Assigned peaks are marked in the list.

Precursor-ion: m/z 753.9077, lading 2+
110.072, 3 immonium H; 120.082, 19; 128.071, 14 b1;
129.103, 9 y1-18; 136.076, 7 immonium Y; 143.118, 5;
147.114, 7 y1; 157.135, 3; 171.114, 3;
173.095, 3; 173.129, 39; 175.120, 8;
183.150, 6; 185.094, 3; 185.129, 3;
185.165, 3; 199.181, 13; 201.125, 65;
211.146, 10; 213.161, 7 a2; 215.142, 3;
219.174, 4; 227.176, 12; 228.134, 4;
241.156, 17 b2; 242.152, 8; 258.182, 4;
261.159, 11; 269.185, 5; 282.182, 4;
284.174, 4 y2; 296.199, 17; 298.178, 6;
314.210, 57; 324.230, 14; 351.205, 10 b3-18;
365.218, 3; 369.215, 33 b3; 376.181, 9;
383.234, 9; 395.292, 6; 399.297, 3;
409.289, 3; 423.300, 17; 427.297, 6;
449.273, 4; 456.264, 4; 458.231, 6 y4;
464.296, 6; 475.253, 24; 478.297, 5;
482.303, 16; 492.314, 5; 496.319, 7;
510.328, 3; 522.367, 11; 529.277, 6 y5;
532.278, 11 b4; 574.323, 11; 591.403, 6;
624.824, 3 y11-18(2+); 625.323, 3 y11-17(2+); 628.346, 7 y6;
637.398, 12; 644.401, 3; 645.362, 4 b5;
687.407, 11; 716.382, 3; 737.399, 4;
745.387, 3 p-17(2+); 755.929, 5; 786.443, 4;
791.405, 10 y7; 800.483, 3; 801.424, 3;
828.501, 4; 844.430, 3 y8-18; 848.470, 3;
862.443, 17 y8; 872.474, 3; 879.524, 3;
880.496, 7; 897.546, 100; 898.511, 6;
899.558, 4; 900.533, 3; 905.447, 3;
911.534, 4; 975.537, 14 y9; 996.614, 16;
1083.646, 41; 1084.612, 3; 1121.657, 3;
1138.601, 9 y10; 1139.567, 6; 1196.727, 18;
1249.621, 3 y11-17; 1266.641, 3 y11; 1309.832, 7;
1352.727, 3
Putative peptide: [Formyl]-VIQYLAYVASSHK
Match confidence: more likely than not, 80%
Lower-ranked matches: something else [less likely, 20%]

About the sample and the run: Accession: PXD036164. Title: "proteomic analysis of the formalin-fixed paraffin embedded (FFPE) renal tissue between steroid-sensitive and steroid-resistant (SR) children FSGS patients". Taxon: Homo sapiens. Recorded for this sample: material: kidney biopsy, formalin-fixed paraffin-embedded; clinical group: focal segmental glomerulosclerosis (children). Cleaved with trypsin. These are HCD spectra acquired on Q Exactive HF.